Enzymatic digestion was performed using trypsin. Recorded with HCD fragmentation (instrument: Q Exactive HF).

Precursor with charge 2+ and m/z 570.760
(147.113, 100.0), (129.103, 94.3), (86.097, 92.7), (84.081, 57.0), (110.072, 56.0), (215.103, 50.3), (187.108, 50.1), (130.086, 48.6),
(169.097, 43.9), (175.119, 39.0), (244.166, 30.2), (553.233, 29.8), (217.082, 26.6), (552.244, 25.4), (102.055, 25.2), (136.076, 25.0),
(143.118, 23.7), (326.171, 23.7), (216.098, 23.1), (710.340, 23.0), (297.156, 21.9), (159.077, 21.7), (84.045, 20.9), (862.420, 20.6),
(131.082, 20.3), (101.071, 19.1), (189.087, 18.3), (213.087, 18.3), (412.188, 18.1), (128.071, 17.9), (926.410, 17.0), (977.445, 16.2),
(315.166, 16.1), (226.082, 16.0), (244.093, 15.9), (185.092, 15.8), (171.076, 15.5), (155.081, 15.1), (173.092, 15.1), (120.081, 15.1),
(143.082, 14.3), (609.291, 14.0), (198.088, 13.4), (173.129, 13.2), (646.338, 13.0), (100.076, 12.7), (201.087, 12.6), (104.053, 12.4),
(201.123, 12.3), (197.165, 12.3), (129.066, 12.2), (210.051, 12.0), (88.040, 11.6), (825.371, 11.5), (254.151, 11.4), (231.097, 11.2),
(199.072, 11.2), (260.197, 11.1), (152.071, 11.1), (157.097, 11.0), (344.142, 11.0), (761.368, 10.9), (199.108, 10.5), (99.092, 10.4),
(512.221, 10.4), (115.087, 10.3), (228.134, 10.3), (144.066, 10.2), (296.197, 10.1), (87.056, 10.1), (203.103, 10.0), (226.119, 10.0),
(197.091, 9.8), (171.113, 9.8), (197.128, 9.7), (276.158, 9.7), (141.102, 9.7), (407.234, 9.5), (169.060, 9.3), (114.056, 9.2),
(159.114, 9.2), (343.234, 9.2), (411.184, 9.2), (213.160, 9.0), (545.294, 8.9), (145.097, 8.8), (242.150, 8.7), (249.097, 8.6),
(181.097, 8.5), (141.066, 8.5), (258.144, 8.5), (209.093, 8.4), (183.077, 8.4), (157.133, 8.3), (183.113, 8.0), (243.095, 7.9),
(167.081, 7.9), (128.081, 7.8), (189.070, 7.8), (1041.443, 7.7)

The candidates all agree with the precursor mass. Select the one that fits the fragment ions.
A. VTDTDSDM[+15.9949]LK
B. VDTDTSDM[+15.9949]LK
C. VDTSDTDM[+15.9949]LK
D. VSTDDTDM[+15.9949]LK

Option B: VDTDTSDM[+15.9949]LK.

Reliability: high, 99%
Peaks accounted for:
* 84.081 = immonium K-NH3
* 86.097 = immonium L/I
* 88.040 = immonium D
* 104.053 = immonium M
* 129.103 = y1-H2O
* 130.086 = y1-NH3
* 147.113 = y1
* 187.108 = a2
* 197.091 = b2-H2O
* 215.103 = b2
* 260.197 = y2
* 343.234 = y3-CH4SO
* 407.234 = y3
* 512.221 = y9-H2O^2+
* 545.294 = y5-CH4SO
* 609.291 = y5
* 646.338 = y6-CH4SO
* 710.340 = y6
* 761.368 = y7-CH4SO
* 825.371 = y7
* 862.420 = y8-CH4SO
* 926.410 = y8
* 977.445 = y9-CH4SO
* 1041.443 = y9